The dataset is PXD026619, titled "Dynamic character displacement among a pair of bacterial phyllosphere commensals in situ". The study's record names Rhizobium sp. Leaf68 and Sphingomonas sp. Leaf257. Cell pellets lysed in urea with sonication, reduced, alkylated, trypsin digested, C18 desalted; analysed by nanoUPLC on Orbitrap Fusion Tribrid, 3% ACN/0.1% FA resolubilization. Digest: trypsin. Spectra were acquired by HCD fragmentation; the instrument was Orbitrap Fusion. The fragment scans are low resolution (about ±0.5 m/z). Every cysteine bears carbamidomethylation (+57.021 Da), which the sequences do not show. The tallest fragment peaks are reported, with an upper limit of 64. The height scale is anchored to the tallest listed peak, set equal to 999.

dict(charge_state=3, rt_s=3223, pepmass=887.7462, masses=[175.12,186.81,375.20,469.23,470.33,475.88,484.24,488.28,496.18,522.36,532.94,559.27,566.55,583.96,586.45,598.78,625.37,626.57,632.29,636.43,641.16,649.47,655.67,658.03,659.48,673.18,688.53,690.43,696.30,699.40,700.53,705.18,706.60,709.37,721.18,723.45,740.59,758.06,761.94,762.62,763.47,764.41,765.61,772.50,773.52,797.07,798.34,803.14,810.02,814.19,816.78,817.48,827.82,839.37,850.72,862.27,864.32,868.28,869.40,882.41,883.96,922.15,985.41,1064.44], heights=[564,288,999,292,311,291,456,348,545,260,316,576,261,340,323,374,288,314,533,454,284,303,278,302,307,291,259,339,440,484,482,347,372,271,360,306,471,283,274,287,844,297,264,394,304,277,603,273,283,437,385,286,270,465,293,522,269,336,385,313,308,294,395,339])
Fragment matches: 175.12 -> y1 +R; 375.20 -> y3 +AE; 488.28 -> y4 +I; 559.27 -> y5 +A; 763.47 -> y7 +GM[+15.9949]; 1064.44 -> y10 +N[+0.9840]SV; 705.18 -> y14^2; 839.37 -> y17^2 +PLG; 496.18 -> b5; 625.37 -> b6 +E; 985.41 -> b10; 761.94 -> b16-H2O^2; 764.41 -> y7 isotope
Proposed peptide: HTTGVETTTGPLGAGCGN[+0.9840]SVGM[+15.9949]AIAER
Posterior probability: 90%
Calculated mass: 2660.2170 Da
Share of listed intensity explained: 26%
Bond coverage: 10 of 26
Order not shown by the fragments: H1-V5, T7-G10, P11-G13, A14-G17, N18-V20, G21-M22, A25-E26